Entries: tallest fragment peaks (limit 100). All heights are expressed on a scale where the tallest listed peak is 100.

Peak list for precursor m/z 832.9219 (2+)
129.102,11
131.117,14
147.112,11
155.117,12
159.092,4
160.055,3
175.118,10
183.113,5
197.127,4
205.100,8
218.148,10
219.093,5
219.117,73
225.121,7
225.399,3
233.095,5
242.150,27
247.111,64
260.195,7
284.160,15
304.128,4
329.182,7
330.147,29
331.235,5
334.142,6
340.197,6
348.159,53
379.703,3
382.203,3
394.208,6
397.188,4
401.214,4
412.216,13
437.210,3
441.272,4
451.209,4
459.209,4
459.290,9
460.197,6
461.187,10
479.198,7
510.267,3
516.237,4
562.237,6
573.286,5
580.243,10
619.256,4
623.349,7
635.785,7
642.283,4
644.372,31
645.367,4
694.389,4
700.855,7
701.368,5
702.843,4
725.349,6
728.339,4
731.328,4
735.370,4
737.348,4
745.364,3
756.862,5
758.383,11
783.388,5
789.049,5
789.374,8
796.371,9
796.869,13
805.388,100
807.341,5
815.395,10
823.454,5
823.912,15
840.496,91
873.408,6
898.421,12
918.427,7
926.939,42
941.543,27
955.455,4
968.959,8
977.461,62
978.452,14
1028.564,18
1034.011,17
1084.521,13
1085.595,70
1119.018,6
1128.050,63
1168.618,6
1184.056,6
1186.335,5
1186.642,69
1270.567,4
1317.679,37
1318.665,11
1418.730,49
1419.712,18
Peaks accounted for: 147.11: y1 | 218.15: y2 | 331.24: y3 | 459.29: y4 | 644.37: y6 | 840.50: y8 | 941.54: y9 | 1028.56: y10 | 1085.60: y11 | 1186.64: y12 | 1317.68: y13 | 1418.73: y14 | 247.11: b2 | 348.16: b3 | 479.20: b4 | 580.24: b5 | 129.10: y1-H2O | 823.45: y8-NH3 | 1168.62: y12-H2O | 700.86: y14-H2O(2+) | 183.11: b2-CH4SO | 284.16: b3-CH4SO | 330.15: b3-H2O | 461.19: b4-H2O | 562.24: b5-H2O | 619.26: b6-H2O | 807.34: b8-H2O | 219.12: a2 | 823.91: precursor-H2O(2+) | 197.13: internal PV | 205.10: internal TM-CO | 233.10: internal TM | 242.15: internal QI | 334.14: internal TMT | 510.27: internal PVGQQ | 623.35: internal PVGQQI
Proposed sequence: M(ox)VTMTGSTPVGQQIAK
Certainty: 0.99
Alternatives: nothing close
Intensity explained: 55%
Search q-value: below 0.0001
Source protein: Lactaldehyde dehydrogenase (Celly_0411, F0RIC0)
Taxon: Cellulophaga lytica
Measured neutral mass: 1663.829 Da
Order not fixed by the main ion series: M1-V2, P9-V10, G11-Q12

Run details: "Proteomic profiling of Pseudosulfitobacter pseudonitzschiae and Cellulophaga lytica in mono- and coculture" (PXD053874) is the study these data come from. The study's record names Cellulophaga lytica and Pseudosulfitobacter pseudonitzschiae. Recorded for this sample: material: cells from agar colonies; medium: RMAR agar (1.2% agar). Protein cleavage by trypsin. MS/MS on Orbitrap Exploris 480, fragmentation by HCD.